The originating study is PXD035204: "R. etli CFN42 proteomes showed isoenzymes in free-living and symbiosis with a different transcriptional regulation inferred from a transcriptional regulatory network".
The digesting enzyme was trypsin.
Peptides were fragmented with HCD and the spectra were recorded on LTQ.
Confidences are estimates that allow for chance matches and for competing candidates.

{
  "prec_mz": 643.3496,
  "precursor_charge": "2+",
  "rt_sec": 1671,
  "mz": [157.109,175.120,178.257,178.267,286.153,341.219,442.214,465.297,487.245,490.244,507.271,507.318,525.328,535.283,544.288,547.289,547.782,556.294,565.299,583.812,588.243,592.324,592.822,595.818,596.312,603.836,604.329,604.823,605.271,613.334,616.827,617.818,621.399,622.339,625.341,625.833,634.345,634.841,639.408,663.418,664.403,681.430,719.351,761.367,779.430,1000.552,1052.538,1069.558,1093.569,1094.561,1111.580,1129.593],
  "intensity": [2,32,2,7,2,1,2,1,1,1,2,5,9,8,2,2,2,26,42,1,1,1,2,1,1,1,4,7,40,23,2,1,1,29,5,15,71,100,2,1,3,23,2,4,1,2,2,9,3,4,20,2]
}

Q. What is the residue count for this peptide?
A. Residues: 10.

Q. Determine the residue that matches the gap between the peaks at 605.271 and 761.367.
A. The step is 156.096; arginine (R) has residue mass 156.101 and matches it.

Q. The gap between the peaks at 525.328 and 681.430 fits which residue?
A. The difference is 156.102, which corresponds to arginine (R), residue mass 156.101.

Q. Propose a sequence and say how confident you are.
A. {"REFGDRPPRR": 0.99}

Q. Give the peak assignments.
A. 175.120 y1 | 525.328 y4 | 681.430 y5 | 341.219 y5 2+ | 1000.552 y8 | 1129.593 y9 | 565.299 y9 2+ | 286.153 b2 | 490.244 b4 | 605.271 b5 | 761.367 b6 | 1111.580 b9 | 556.294 b9 2+ | 157.109 y1-H2O | 507.318 y4-H2O | 664.403 y5-NH3 | 779.430 y6-NH3 | 588.243 b5-NH3 | 1093.569 b9-H2O | 1094.561 b9-NH3 | 547.289 b9-H2O 2+ | 547.782 b9-NH3 2+ | 634.345 precursor-H2O 2+ | 634.841 precursor-NH3 2+

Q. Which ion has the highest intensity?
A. Ion: precursor-NH3 2+. m/z: 634.841. Corresponds to the whole peptide after loss of ammonia.

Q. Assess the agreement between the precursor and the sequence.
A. From the calculated m/z, 643.3473, an error of +3.7 ppm follows.

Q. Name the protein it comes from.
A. Small ribosomal subunit protein bS6 (rpsF, Q2KA93), residues 124 to 133.

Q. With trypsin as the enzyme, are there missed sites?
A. Total missed: 2 (after R1 and R9).